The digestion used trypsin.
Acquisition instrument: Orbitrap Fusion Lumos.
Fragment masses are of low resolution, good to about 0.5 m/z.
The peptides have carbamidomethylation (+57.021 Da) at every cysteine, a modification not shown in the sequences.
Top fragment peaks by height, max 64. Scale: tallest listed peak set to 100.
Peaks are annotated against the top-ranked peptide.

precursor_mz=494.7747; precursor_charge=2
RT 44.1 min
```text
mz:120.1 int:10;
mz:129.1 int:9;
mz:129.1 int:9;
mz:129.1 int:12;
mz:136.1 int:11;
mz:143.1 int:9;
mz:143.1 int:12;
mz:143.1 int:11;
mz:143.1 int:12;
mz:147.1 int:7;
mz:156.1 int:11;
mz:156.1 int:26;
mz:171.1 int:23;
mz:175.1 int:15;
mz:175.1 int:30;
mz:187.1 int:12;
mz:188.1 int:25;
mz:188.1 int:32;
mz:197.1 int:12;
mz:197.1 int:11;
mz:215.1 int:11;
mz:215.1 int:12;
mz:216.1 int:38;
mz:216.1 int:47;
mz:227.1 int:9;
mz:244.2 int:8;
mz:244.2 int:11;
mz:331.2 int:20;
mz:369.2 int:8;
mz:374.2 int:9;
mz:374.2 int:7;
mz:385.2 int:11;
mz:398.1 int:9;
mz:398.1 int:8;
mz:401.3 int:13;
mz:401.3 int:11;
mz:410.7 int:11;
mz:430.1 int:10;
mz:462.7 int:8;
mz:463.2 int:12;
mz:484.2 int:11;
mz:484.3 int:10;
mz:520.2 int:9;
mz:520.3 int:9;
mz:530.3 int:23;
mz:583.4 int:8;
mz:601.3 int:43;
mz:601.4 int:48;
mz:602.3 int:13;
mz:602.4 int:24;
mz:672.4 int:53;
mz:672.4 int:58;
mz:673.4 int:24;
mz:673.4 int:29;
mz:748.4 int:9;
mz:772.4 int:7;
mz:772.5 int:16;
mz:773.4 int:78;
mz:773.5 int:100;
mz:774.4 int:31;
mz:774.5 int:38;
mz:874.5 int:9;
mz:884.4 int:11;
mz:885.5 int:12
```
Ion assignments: y(1) = 175.1, y(3) = 401.3, y(4) = 530.3, y(5) = 601.4, y(6) = 672.4, y(7) = 773.5, y(8) = 874.5, b(2) = 216.1, y(5)-H2O = 583.4, a(2) = 188.1, y(5) 13C = 602.3, y(6) 13C = 673.4, y(7) 13C = 774.4
Ranked matches:
- NTTAAEILR, confident, 99%
Modifications: none; Molecular formula: C41H73N13O15; Theoretical neutral mass: 987.5349 Da; Precursor mass error: -0.1 ppm; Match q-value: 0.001